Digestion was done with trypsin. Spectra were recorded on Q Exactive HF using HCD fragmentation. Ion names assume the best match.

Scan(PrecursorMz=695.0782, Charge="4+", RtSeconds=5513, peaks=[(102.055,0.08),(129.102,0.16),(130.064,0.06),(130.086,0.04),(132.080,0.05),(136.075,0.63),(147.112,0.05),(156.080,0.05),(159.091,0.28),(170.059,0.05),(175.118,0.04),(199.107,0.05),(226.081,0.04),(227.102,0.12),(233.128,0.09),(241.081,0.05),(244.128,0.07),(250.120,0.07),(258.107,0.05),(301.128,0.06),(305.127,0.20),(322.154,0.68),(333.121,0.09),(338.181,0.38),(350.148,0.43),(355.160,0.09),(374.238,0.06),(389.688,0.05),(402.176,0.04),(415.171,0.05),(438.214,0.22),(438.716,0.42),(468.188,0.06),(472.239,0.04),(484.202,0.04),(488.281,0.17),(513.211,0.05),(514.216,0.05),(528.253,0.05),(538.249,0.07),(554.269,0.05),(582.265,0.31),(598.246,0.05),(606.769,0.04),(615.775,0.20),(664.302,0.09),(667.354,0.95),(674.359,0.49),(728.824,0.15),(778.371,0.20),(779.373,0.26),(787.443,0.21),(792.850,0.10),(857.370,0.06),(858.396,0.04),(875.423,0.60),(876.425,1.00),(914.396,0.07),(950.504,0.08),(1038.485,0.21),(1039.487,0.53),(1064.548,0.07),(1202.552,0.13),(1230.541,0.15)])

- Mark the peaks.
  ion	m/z
Imm-E	102.055
y1-H2O	129.102
y1-NH3	130.086
Imm-Y	136.075
y1	147.112
Imm-W	159.091
b2-NH3	227.102
b2	244.128
b3-H2O	355.160
y3	374.238
internal-WNN	415.171
b4	472.239
internal-EPEQ	484.202
y4	488.281
internal-LWNN	528.253
internal-PEQEN	598.246
b10-H2O(2+)	606.769
b10(2+)	615.775
b11(2+)	664.302
y5	674.359
b12(2+)	728.824
y6	787.443
b13(2+)	792.850
b14(2+)	857.370
b15(2+)	914.396
y7	950.504
y8	1064.548
a10	1202.552
b10	1230.541

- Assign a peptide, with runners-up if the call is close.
  KDEVKEENEEPEQENYLWNNIK 0.99

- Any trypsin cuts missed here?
  Total missed: 2 (after K1 and K5).

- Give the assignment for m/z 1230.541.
  m/z 1230.541 is identified as b10, representing the first 10 residues (KDEVKEENEE), charge 1+.

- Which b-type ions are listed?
  b2, b4, b10, b11, b12, b13, b14 and b15.